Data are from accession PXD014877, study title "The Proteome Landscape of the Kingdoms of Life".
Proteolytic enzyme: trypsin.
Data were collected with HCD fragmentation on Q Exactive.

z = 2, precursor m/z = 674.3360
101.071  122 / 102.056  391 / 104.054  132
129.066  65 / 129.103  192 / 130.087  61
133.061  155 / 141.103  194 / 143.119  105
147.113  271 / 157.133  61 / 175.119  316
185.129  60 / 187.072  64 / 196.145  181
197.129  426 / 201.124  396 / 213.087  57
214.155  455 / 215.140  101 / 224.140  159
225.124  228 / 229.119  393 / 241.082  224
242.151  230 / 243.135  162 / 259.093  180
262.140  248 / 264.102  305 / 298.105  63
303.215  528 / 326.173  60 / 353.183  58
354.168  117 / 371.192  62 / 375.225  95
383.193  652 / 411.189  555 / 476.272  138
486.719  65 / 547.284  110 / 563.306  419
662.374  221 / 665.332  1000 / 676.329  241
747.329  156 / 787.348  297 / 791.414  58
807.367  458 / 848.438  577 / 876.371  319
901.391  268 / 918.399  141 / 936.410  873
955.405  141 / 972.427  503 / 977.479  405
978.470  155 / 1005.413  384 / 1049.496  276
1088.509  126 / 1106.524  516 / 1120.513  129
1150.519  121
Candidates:
* INAIEMEEDKR 0.90
Modifications: none | Elemental formula: C55H94N16O21S | Theoretical neutral mass: 1346.6500 Da | Precursor error: +5.5 ppm | Explained intensity: 28% | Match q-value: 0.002 | Peptide ends: one end was not made by the enzyme | Residues the ladder does not order: I1-A3, E8-D9
Assigned peaks: {"102.056": "imm(E)", "104.054": "imm(M)", "175.119": "y1+", "303.215": "y2+", "547.284": "y4+", "665.332": "prec-H2O++", "676.329": "y5+", "807.367": "y6+", "918.399": "y7-H2O+", "936.410": "y7+", "1049.496": "y8+"}
Probable second peptide in the scan: QLDEGEISTIDK [z=2] - y1+ 147.113, b2+ 242.151, y2+ 262.140, y3+ 375.225, y4+ 476.272, y5+ 563.306, y10+ 1106.524